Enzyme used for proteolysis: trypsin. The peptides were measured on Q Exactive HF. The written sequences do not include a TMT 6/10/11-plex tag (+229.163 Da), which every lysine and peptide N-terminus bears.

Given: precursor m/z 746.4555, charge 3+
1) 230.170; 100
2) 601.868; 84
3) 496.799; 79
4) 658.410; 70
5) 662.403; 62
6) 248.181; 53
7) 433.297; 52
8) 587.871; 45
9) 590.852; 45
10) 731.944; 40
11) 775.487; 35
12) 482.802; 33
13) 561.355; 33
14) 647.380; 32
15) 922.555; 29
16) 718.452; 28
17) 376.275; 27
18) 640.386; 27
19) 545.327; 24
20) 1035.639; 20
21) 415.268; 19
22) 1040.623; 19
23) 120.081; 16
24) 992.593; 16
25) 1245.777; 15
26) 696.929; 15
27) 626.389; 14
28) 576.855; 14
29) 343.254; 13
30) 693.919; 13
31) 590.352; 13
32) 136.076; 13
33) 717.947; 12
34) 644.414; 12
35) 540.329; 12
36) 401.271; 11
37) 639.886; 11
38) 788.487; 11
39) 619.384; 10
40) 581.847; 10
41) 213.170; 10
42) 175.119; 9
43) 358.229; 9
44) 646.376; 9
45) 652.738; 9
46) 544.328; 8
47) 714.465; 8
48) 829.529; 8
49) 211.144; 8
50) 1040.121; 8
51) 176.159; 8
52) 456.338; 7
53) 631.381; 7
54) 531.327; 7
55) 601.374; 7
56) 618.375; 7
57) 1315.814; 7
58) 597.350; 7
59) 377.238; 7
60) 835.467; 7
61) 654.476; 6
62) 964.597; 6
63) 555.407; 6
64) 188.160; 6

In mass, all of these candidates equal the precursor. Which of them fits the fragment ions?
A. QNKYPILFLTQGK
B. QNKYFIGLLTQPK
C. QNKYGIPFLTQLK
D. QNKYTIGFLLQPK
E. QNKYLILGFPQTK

A.

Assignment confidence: 99%
Ions assigned: 230.170 = whole tag, 601.868 = b_6^2+, 496.799 = b_4^2+, 658.410 = b_7^2+, 662.403 = y_4, 433.297 = y_2, 731.944 = b_8^2+, 775.487 = y_5, 561.355 = y_3, 922.555 = y_6, 376.275 = y_1, 545.327 = b_5^2+, 1035.639 = y_7, 415.268 = b_3^2+, 120.081 = imm F, 992.593 = b_4, 1245.777 = y_9, 136.076 = imm Y, 788.487 = b_9^2+, 358.229 = b_1, 544.328 = y_3-17, 829.529 = b_3, 211.144 = int. PI, 618.375 = int. KYP, 1315.814 = b_7, 964.597 = a_4